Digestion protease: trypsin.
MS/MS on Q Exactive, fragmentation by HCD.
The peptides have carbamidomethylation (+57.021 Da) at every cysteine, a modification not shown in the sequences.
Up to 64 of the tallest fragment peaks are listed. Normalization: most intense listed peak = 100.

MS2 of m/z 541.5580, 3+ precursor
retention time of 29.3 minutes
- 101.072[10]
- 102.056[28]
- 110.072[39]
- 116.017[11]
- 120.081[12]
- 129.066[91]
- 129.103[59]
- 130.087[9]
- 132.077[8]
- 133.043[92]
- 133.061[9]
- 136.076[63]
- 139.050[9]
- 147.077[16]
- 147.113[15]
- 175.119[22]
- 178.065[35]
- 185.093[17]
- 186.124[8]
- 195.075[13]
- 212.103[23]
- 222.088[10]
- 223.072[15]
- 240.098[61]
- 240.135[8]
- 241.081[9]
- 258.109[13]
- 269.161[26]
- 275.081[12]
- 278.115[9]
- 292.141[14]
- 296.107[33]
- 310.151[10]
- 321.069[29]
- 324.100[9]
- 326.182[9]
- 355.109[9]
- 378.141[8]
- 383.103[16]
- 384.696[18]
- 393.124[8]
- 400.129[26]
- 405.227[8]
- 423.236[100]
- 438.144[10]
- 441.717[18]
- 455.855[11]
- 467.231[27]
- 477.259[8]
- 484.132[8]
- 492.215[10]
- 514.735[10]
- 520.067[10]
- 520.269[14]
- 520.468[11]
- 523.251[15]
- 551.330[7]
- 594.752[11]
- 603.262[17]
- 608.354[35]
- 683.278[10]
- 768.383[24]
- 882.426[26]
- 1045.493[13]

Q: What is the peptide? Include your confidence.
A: EQCCYNCGKPGHL
ID confidence: confident
Next best: none

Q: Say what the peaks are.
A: 269.161 [y2] | 326.182 [y3] | 423.236 [y4] | 551.330 [y5] | 608.354 [y6] | 768.383 [y7] | 384.696 [y7^2] | 882.426 [y8] | 441.717 [y8^2] | 1045.493 [y9] | 523.251 [y9^2] | 603.262 [y10^2] | 683.278 [y11^2] | 455.855 [y11^3] | 258.109 [b2] | 405.227 [y4-18] | 514.735 [y9-17^2] | 594.752 [y10-17^2] | 240.098 [b2-18] | 241.081 [b2-17] | 400.129 [b3-18] | 102.056 [a1] | 186.124 [internal-GK] | 275.081 [internal-NC] | 278.115 [internal-YN] | 292.141 [internal-PGH] | 296.107 [internal-CY-28] | 321.069 [internal-CC] | 324.100 [internal-CY] | 438.144 [internal-CYN] | 484.132 [internal-CCY] | 101.072 [Q immonium] | 110.072 [H immonium] | 133.043 [C(cam) immonium] | 136.076 [Y immonium]